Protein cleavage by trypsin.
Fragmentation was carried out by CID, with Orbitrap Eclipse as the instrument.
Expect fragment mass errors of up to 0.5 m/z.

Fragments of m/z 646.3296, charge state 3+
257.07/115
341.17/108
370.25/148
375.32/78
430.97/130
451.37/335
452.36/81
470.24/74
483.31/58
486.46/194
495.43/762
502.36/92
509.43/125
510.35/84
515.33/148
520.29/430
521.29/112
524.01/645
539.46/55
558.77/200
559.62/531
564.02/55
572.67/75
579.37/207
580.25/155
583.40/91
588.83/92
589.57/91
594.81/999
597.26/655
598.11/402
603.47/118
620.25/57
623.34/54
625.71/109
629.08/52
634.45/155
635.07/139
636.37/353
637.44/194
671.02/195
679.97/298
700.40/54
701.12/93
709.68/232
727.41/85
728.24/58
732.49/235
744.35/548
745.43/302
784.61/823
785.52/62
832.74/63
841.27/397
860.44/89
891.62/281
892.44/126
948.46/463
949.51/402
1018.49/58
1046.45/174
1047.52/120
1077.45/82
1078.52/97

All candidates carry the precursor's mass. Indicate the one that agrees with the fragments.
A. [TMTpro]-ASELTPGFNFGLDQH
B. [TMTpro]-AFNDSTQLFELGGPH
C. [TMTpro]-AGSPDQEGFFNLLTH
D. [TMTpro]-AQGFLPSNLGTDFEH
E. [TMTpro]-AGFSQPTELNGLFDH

C. Matching b and y ions: 1 for A, 1 for B, 15 for C, 2 for D and 2 for E.

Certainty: very strong
Annotated peaks:
y2 257.07
y3 370.25
y4 483.31
b7-H2O^2 486.46
b7^2 495.43
b3-H2O 502.36
b3 520.29
b3 M+1 521.29
b8^2 524.01
y9^2 539.46
y5 597.26
y10^2 603.47
b10^2 671.02
y12-H2O^2 700.40
y12^2 709.68
b5 732.49
y6 744.35
y6 M+1 745.43
b12^2 784.61
b13^2 841.27
b6 860.44
b14^2 891.62
y8 948.46
b8 1046.45
b8 M+1 1047.52
y9 1077.45